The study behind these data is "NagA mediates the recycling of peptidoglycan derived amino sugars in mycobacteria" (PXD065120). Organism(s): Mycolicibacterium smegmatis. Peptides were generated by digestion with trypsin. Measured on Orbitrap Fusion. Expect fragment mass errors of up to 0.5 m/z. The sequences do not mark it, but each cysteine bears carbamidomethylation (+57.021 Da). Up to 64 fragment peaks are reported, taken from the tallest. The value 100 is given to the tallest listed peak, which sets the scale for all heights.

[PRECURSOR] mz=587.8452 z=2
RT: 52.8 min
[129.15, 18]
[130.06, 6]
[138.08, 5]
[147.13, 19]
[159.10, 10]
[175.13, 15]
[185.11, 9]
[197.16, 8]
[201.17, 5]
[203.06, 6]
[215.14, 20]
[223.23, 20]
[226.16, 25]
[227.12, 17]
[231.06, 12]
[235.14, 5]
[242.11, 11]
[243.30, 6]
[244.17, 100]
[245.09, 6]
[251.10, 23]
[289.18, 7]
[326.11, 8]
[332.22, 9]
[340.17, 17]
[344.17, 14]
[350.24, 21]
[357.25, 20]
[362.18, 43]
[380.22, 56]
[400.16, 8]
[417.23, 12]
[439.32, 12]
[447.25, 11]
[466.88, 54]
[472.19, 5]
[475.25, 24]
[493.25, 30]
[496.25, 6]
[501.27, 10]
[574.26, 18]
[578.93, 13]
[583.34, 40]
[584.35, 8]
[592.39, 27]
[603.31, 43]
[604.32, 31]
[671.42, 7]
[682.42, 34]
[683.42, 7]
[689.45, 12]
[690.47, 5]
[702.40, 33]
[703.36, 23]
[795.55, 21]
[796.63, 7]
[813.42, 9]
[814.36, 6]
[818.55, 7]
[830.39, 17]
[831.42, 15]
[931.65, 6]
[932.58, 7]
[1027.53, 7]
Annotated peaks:
y1 147.13
y2 244.17
y3 357.25
y5 583.34
y6 682.42
y7 795.55
y8 932.58
y8++ 466.88
b3 380.22
b4 493.25
b5 592.39
b6 689.45
b7 818.55
b8 931.65
y1-H2O 129.15
y2-H2O 226.16
y3-NH3 340.17
b3-H2O 362.18
b4-H2O 475.25
b5-H2O 574.26
b6-H2O 671.42
a2 215.14
precursor-H2O++ 578.93
y5 isotope 584.35
y6 isotope 683.42
b6 isotope 690.47
y7 isotope 796.63
Candidate peptides: {"EIHIVPELPK": 0.99}
Elemental formula: C55H91N13O15
Error: +0.1 ppm
Matched intensity: 58%
Bonds covered: 8 of 9
Source protein: Acetyl-coenzyme A synthetase (acsA, A0R5G1)